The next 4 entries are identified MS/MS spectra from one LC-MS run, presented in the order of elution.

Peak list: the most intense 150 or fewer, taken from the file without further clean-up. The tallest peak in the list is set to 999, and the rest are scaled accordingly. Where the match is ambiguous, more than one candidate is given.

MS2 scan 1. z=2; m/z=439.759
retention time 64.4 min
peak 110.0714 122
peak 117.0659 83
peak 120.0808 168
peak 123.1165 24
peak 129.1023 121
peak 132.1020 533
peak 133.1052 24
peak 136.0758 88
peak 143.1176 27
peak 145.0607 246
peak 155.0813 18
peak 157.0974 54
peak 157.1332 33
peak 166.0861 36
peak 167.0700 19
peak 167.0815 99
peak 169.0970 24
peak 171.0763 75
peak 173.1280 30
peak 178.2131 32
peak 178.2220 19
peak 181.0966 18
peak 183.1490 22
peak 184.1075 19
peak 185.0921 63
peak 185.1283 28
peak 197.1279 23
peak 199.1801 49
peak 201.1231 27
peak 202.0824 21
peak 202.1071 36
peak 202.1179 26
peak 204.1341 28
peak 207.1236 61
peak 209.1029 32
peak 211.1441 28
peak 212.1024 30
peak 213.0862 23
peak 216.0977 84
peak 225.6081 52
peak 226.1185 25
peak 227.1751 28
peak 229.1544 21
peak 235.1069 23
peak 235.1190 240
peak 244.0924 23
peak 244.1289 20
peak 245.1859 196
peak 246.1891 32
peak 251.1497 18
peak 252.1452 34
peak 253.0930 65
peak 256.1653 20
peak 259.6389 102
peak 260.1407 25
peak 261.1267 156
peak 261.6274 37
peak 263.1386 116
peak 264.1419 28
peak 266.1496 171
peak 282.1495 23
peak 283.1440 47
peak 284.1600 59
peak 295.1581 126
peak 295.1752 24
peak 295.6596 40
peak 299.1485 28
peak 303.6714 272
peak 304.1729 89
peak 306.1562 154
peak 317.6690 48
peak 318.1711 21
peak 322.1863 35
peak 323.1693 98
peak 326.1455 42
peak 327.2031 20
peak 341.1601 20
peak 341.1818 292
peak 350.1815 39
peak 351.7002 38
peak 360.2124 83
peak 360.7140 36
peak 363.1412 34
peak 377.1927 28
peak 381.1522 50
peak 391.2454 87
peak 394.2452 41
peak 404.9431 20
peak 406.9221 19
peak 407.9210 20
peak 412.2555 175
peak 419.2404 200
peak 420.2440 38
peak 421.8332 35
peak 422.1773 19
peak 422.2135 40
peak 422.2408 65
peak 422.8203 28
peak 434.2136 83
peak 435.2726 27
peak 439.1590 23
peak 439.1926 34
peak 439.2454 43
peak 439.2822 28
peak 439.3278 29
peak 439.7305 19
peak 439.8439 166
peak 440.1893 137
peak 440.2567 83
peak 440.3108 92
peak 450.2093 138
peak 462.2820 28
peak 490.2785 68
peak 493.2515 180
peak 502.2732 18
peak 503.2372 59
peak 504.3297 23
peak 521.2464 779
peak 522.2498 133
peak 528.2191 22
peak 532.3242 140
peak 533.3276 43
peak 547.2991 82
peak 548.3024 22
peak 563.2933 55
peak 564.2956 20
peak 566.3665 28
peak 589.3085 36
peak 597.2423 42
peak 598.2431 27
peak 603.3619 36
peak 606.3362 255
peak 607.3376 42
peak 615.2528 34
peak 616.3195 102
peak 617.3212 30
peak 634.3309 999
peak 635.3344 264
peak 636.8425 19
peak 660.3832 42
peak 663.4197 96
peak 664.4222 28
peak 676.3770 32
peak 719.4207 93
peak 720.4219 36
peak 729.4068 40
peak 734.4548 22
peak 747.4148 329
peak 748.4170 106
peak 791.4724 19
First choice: SGAPHAILL - almost certain, 99%
Labelled peaks: H immonium = 110.0714 | a2 = 117.0659 | y1 = 132.1020 | y1 M+1 = 133.1052 | b2 = 145.0607 | int AI-CO = 157.1332 | int AP = 169.0970 | int AI = 185.1283 | int PH-CO = 207.1236 | int HA = 209.1029 | b3 = 216.0977 | b5++ = 225.6081 | int GAP = 226.1185 | y2-H2O = 227.1751 | int PH = 235.1190 | y2 = 245.1859 | y2 M+1 = 246.1891 | b6++ = 261.1267 | b6++ M+1 = 261.6274 | int APH = 306.1562 | b7++ = 317.6690 | b7++ M+1 = 318.1711 | int HAI = 322.1863 | int APHA = 377.1927 | int PHAI = 419.2404 | int PHAI M+1 = 420.2440 | a5 = 422.2135 | int HAIL = 435.2726 | b5 = 450.2093 | a6 = 493.2515 | b6-H2O = 503.2372 | b6 = 521.2464 | b6 M+1 = 522.2498 | int PHAIL = 532.3242 | int PHAIL M+1 = 533.3276 | y5 = 566.3665 | a7 = 606.3362 | a7 M+1 = 607.3376 | b7-H2O = 616.3195 | b7-H2O M+1 = 617.3212 | b7 = 634.3309 | b7 M+1 = 635.3344 | y6 = 663.4197 | y6 M+1 = 664.4222 | a8 = 719.4207 | a8 M+1 = 720.4219 | b8-H2O = 729.4068 | y7 = 734.4548 | b8 = 747.4148 | b8 M+1 = 748.4170 | y8 = 791.4724

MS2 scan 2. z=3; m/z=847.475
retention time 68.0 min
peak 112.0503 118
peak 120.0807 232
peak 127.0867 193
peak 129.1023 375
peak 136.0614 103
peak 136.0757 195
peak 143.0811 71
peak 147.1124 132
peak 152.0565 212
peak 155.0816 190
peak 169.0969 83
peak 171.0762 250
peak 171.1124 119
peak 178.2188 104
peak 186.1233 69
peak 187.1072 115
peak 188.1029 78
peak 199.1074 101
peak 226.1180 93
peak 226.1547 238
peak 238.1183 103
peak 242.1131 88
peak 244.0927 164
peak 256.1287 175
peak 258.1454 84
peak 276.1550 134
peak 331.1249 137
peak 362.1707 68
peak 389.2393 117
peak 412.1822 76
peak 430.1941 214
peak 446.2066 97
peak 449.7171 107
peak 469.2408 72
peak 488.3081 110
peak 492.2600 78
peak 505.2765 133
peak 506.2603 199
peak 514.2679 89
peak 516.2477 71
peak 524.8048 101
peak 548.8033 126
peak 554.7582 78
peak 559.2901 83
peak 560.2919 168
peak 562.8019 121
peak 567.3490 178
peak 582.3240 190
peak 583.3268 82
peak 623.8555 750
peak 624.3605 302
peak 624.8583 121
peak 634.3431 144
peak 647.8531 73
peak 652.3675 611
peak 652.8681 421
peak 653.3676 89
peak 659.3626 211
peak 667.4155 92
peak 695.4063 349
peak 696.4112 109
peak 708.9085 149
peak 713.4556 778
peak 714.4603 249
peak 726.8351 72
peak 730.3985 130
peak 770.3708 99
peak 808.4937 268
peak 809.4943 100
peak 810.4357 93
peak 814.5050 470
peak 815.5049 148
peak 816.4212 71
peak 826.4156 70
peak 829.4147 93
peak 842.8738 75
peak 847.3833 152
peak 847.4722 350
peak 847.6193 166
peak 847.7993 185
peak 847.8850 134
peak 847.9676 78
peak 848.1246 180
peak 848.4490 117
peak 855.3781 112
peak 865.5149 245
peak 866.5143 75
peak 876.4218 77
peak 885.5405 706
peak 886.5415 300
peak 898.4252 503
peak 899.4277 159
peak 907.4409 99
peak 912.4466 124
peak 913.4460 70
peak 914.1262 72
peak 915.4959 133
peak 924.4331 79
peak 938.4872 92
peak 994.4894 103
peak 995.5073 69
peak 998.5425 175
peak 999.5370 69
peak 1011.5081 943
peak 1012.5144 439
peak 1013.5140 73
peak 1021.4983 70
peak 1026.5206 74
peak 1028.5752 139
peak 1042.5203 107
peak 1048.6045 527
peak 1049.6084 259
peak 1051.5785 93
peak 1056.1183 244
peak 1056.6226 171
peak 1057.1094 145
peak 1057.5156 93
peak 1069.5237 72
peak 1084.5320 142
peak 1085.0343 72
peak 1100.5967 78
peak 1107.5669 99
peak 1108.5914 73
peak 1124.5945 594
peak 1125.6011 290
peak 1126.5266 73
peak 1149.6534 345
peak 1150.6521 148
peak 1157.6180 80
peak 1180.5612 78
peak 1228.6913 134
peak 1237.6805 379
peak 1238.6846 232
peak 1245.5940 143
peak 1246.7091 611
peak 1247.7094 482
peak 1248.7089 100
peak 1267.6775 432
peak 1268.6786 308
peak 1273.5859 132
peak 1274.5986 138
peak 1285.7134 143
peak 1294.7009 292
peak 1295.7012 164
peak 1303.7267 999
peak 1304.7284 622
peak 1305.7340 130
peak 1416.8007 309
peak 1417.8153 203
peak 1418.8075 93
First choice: VSQDPKDQLLLGPTYATPKVLEK - almost certain, 99%
Labelled peaks: int GP-CO = 127.0867 | y1-H2O = 129.1023 | Y immonium = 136.0757 | y1 = 147.1124 | int GP = 155.0816 | b2-H2O = 169.0969 | int LG = 171.1124 | b2 = 187.1072 | int PT = 199.1074 | int PK = 226.1547 | int GPT-H2O = 238.1183 | int QD = 244.0927 | int GPT = 256.1287 | y2-H2O = 258.1454 | y2 = 276.1550 | int SQD = 331.1249 | int PTY = 362.1707 | y3 = 389.2393 | b4-H2O = 412.1822 | b4 = 430.1941 | b8++ = 449.7171 | int QDPK = 469.2408 | y4 = 488.3081 | b9++ = 506.2603 | y9++ = 524.8048 | b10++ = 562.8019 | int PKVLE = 567.3490 | int PKDQL = 582.3240 | int PKDQL M+1 = 583.3268 | y11++ = 623.8555 | y11++ M+1 = 624.3605 | y11++ M+2 = 624.8583 | b12++ = 647.8531 | y12++ = 652.3675 | y12++ M+1 = 652.8681 | y12++ M+2 = 653.3676 | int PKDQLL = 695.4063 | int PKDQLL M+1 = 696.4112 | y13++ = 708.9085 | y6 = 713.4556 | y6 M+1 = 714.4603 | b7 = 770.3708 | y7 = 814.5050 | y7 M+1 = 815.5049 | prec+++ = 847.4722 | prec+++ M+1 = 847.7993 | y8 = 885.5405 | y8 M+1 = 886.5415 | b8 = 898.4252 | b8 M+1 = 899.4277 | b9-NH3 = 994.4894 | b9 = 1011.5081 | b9 M+1 = 1012.5144 | b9 M+2 = 1013.5140 | y9 = 1048.6045 | y9 M+1 = 1049.6084 | y19++ = 1056.1183 | y19++ M+1 = 1056.6226 | b10-NH3 = 1107.5669 | b10 = 1124.5945 | b10 M+1 = 1125.6011 | y10 = 1149.6534 | y10 M+1 = 1150.6521 | y11-H2O = 1228.6913 | b11 = 1237.6805 | b11 M+1 = 1238.6846 | y11 = 1246.7091 | y11 M+1 = 1247.7094 | y11 M+2 = 1248.7089 | y12-H2O = 1285.7134 | b12 = 1294.7009 | b12 M+1 = 1295.7012 | y12 = 1303.7267 | y12 M+1 = 1304.7284 | y12 M+2 = 1305.7340 | y13 = 1416.8007 | y13 M+1 = 1417.8153 | y13 M+2 = 1418.8075

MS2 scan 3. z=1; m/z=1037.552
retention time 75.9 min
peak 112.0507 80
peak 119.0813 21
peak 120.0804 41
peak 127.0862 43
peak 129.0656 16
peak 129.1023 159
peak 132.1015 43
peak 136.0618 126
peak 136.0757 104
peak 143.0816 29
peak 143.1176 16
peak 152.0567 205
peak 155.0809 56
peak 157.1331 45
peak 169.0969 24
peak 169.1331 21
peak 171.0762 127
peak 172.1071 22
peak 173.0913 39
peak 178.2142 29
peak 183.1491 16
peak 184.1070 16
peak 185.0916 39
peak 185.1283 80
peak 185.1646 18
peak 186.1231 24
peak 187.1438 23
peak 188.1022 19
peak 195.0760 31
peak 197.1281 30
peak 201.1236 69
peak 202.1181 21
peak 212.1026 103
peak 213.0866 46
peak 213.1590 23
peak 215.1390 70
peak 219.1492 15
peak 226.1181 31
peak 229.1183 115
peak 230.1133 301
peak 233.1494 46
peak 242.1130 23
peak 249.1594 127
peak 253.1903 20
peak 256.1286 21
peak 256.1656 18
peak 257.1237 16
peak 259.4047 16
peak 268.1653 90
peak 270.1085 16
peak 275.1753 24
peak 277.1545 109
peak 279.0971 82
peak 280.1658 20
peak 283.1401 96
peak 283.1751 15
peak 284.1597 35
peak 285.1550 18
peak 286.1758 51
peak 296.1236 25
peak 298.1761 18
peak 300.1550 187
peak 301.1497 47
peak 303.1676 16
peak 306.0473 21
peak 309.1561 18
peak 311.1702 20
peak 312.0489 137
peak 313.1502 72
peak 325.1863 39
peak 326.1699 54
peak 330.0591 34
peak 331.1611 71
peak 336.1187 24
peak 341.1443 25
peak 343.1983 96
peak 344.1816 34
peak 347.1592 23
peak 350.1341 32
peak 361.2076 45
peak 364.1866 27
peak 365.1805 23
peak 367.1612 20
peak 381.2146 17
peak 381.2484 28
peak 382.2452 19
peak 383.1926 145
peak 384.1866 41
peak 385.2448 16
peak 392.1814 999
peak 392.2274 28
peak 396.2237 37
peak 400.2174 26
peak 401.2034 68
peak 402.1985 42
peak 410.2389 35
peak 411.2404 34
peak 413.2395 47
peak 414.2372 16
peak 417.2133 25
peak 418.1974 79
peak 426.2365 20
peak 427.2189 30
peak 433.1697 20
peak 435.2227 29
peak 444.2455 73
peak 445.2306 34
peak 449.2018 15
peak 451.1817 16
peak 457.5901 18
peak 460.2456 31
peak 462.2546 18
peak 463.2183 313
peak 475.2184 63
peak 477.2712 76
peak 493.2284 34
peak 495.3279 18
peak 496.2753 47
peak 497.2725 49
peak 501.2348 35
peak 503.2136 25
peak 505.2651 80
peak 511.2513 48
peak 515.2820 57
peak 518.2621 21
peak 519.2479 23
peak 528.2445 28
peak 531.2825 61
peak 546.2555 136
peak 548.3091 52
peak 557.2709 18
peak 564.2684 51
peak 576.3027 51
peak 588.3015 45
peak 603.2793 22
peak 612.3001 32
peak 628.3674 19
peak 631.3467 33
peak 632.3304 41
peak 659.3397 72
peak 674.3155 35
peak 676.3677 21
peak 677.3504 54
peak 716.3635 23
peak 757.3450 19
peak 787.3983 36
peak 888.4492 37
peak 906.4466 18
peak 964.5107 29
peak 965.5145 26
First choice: IYDLATQTL - almost certain, 99%
Labelled peaks: y1 = 132.1015 | Y immonium = 136.0757 | y2-H2O = 215.1390 | y2 = 233.1494 | a2 = 249.1594 | int LAT-H2O = 268.1653 | b2 = 277.1545 | int ATQ-H2O = 283.1401 | int LAT = 286.1758 | int DLA = 300.1550 | int ATQ = 301.1497 | int TQT-H2O = 313.1502 | int TQT = 331.1611 | y3-H2O = 343.1983 | y3 = 361.2076 | a3 = 364.1866 | b3 = 392.1814 | int DLAT = 401.2034 | int ATQT = 402.1985 | int LATQ = 414.2372 | y4-H2O = 444.2455 | y4-NH3 = 445.2306 | y4 = 462.2546 | int YDLA = 463.2183 | a4 = 477.2712 | b4 = 505.2651 | y5-H2O = 515.2820 | a5 = 548.3091 | b5 = 576.3027 | y6-H2O = 628.3674 | b6-H2O = 659.3397 | b6 = 677.3504 | b7-H2O = 787.3983 | b8-H2O = 888.4492

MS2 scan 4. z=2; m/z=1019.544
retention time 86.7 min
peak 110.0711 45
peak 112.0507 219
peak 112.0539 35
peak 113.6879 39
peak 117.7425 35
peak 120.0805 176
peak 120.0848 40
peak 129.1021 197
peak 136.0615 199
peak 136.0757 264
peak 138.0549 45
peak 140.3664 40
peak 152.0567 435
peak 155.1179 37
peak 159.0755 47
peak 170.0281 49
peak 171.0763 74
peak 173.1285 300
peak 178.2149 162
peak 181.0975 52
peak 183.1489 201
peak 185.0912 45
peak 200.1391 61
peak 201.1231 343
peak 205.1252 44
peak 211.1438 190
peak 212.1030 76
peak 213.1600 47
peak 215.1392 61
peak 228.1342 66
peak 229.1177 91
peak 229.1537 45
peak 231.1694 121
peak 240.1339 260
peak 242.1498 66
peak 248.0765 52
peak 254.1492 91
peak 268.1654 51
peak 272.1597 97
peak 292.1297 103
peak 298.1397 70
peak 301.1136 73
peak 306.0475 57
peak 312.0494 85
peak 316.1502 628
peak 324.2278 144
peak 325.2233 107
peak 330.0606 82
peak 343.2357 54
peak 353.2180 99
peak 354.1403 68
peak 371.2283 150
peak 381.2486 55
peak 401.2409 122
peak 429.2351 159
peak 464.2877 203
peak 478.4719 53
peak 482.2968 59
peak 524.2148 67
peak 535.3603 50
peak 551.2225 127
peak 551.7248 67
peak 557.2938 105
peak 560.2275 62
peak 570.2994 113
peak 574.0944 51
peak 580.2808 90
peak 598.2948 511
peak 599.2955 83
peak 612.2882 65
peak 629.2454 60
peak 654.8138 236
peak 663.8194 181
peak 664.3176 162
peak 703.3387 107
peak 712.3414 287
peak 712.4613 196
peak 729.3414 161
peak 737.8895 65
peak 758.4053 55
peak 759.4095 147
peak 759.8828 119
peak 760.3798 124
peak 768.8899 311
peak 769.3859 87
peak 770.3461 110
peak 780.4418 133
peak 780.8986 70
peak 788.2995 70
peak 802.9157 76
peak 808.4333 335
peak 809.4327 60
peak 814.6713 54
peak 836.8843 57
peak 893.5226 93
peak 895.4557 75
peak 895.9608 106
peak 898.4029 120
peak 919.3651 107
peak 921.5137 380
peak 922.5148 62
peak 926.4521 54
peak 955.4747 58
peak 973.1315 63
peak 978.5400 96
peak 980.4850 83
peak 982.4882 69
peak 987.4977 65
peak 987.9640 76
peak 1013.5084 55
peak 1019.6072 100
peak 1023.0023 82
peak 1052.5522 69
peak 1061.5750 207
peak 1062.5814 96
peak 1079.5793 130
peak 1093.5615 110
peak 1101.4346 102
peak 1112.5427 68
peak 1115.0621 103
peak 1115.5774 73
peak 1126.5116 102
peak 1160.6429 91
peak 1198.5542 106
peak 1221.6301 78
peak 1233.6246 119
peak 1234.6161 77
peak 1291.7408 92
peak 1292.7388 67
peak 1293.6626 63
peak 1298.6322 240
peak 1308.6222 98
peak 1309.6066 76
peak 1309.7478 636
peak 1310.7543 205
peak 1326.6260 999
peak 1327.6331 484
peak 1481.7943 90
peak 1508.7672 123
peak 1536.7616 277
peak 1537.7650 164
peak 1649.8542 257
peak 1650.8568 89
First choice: SLDLQGDPRESQPLLGTVI - almost certain, 99%
Labelled peaks: int GT = 159.0755 | a2 = 173.1285 | int PL-CO = 183.1489 | b2 = 201.1231 | int PL = 211.1438 | y2-H2O = 213.1600 | int LD = 229.1177 | y2 = 231.1694 | int LQ = 242.1498 | int LGT-H2O = 254.1492 | int LGT = 272.1597 | b3-H2O = 298.1397 | int QGD = 301.1136 | b3 = 316.1502 | int PLL = 324.2278 | y4-H2O = 371.2283 | int PLLG = 381.2486 | a4 = 401.2409 | b4 = 429.2351 | int PLLGT = 482.2968 | b5 = 557.2938 | int PRESQ = 598.2948 | int PRESQ M+1 = 599.2955 | b12-H2O++ = 654.8138 | b12++ = 663.8194 | b12++ M+1 = 664.3176 | b13-H2O++ = 703.3387 | b13++ = 712.3414 | y7 = 712.4613 | b7 = 729.3414 | b14-H2O++ = 759.8828 | b14-NH3++ = 760.3798 | b14++ = 768.8899 | b14++ M+1 = 769.3859 | b17-H2O++ = 895.4557 | b17-NH3++ = 895.9608 | b9 = 982.4882 | b11 = 1198.5542 | y12-H2O = 1291.7408 | y12-H2O M+1 = 1292.7388 | a12 = 1298.6322 | b12-H2O = 1308.6222 | b12-NH3 = 1309.6066 | y12 = 1309.7478 | y12 M+1 = 1310.7543 | b12 = 1326.6260 | b12 M+1 = 1327.6331 | y14 = 1481.7943 | a14 = 1508.7672 | b14 = 1536.7616 | b14 M+1 = 1537.7650 | b15 = 1649.8542 | b15 M+1 = 1650.8568

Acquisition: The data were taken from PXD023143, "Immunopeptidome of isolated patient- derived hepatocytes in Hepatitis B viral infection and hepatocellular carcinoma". Source species: Homo sapiens. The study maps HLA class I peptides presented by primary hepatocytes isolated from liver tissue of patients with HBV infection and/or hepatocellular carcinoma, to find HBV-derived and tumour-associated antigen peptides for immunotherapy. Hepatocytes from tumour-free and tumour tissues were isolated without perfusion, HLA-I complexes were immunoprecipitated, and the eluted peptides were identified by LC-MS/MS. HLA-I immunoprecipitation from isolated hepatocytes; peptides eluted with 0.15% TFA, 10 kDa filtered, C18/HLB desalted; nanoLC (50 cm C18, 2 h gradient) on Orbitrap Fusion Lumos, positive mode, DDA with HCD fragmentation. The peptides were not produced by a protease digestion step. Peptides were fragmented with HCD and the spectra were recorded on Orbitrap Fusion Lumos.